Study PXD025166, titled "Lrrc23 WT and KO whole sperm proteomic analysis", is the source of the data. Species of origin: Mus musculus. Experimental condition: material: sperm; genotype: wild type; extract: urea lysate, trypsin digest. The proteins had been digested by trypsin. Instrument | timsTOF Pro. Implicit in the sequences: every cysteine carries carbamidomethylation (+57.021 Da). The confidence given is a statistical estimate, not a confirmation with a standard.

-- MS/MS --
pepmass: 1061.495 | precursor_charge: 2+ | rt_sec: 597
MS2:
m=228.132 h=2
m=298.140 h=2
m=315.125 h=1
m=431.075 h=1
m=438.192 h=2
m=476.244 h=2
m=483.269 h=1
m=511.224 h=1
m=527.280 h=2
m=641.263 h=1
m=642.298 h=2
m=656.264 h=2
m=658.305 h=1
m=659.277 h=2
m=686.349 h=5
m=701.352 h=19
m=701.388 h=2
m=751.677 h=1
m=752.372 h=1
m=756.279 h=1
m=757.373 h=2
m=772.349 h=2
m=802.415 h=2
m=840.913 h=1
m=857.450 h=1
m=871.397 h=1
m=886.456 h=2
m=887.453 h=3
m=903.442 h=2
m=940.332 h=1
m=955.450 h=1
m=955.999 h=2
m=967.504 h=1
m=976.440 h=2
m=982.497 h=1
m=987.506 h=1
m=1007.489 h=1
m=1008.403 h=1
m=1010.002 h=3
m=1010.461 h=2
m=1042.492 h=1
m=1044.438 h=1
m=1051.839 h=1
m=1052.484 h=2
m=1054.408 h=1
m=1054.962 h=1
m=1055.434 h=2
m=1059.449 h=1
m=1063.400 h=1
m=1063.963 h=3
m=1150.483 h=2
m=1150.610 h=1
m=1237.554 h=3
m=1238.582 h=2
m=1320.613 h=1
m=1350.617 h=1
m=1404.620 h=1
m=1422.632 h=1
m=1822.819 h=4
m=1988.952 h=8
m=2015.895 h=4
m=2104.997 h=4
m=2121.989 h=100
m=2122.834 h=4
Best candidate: VAGADINMLSSCTTPQEATR
Match probability: 0.90
Could also be: none found
PTMs: only the fixed ones
Molecular formula: C85H144N26O33S2
Monoisotopic mass: 2120.9831 Da
Matched intensity: 60%
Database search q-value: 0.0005
Protein: Trifunctional enzyme subunit alpha, mitochondrial (Hadha, Q8BMS1)
Peptide ends: one end was not made by the enzyme
Residues whose order the peaks leave open: V1-A2, A4-I6, N7-M8, S10-C12, P15-Q16, E17-R20
Assignments: 476.244 -> y4, 701.352 -> y6, 802.415 -> y7, 903.442 -> y8, 1237.554 -> y11, 1350.617 -> y12, 976.440 -> y18²⁺, 228.132 -> b3, 527.280 -> b6, 772.349 -> b8, 1320.613 -> b13, 955.450 -> b10-NH3, 1042.492 -> b11-NH3, 1404.620 -> b14-NH3, 1052.484 -> parent-H2O²⁺, 2121.989 -> parent